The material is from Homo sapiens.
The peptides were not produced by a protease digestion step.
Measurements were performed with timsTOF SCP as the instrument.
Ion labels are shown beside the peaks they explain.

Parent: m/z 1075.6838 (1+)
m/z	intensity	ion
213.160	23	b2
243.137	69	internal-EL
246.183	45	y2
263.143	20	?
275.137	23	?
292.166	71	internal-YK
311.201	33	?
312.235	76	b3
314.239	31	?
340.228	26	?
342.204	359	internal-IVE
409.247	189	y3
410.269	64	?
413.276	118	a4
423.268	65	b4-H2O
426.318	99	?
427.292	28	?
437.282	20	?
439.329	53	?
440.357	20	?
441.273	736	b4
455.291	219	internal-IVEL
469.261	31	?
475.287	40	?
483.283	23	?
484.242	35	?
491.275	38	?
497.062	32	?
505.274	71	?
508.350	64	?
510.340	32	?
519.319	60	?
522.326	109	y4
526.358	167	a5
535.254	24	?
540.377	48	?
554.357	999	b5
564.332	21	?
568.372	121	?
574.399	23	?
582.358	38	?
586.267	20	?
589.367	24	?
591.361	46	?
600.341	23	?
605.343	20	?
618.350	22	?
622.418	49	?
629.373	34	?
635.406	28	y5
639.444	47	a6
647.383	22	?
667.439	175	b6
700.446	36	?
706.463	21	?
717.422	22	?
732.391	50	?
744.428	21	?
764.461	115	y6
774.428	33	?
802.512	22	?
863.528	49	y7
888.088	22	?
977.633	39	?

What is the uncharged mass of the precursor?
In daltons, 1074.677, from (m/z − 1.00728) × 1.

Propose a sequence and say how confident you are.
VIVELIYKV
Estimated probability: 0.99

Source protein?
Coatomer subunit beta (COPB1, P53618), residues 226 to 234.

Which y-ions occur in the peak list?
y2, y3, y4, y5, y6 and y7.

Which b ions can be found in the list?
b2, b3, b4, b5 and b6.

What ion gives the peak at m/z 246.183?
The signal at m/z 246.183 is annotated y2: the last 2 residues (KV), charge 1+.